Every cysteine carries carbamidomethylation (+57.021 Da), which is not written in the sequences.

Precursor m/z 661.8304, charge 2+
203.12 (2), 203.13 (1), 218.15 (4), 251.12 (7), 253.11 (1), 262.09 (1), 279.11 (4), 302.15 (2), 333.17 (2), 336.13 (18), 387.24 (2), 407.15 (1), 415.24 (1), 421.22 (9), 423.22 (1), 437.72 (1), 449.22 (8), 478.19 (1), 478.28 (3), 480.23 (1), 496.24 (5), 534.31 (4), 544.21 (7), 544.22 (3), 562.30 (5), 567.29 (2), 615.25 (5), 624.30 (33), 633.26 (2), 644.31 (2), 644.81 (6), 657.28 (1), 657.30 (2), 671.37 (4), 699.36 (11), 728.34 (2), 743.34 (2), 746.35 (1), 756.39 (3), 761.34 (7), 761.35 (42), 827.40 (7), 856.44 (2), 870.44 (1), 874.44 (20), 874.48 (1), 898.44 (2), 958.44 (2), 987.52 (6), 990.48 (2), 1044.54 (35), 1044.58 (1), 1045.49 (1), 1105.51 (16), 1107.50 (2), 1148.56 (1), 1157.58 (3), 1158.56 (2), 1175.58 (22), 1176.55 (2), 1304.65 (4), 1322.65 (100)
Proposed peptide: FMGLIHGAYDAK, 99%
Modified residues: none; Formula: C61H91N15O16S; Monoisotopic mass: 1321.6489 Da; Matched intensity: 83%; Bond coverage: 11 of 11; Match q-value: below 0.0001; Protein: Homogentisate 1,2-dioxygenase (hmgA, B8H072); Position in protein: 333-344; Observed mass: 1321.646 Da; Order not fixed by the main ion series: none
Ion assignments: 218.15 -> y_2, 333.17 -> y_3, 496.24 -> y_4, 624.30 -> y_6, 761.35 -> y_7, 874.44 -> y_8, 437.72 -> y_8++, 987.52 -> y_9, 1044.54 -> y_10, 1175.58 -> y_11, 279.11 -> b_2, 336.13 -> b_3, 449.22 -> b_4, 562.30 -> b_5, 699.36 -> b_6, 756.39 -> b_7, 990.48 -> b_9, 1105.51 -> b_10, 1176.55 -> b_11, 743.34 -> y_7-H2O, 856.44 -> y_8-H2O, 1157.58 -> y_11-H2O, 1158.56 -> y_11-NH3, 251.12 -> a_2, 421.22 -> a_4, 534.31 -> a_5, 671.37 -> a_6, 1148.56 -> a_11, 1322.65 -> prec, 407.15 -> int GAYD

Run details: Sample species: Caulobacter vibrioides NA1000. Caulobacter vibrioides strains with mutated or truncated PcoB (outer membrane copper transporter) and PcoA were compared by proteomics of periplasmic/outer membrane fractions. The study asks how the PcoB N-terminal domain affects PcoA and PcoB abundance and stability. Sample conditions: strain: NA1000; medium: PYE. The peptides result from digestion with trypsin. Data acquired on timsTOF Pro.